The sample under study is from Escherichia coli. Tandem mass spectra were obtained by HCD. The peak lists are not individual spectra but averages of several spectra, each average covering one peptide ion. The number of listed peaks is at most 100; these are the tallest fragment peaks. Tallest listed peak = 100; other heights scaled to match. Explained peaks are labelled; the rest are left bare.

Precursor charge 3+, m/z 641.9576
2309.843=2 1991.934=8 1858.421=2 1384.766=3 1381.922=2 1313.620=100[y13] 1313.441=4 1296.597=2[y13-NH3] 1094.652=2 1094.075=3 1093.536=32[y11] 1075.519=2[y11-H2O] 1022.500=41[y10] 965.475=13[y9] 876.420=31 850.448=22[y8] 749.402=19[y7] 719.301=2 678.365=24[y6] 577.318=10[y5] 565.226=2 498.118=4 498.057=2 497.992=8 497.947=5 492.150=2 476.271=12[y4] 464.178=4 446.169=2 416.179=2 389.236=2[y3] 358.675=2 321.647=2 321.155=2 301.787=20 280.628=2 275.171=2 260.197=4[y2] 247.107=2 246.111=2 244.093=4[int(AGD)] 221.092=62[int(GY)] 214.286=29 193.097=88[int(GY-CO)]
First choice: ESS(+79.97)VKGYAGDTATTSEIK [50%]; alternatively ES(+79.97)SVKGYAGDTATTSEIK [40%]; alternatively ESSVKGY(+79.97)AGDTATTSEIK [10%]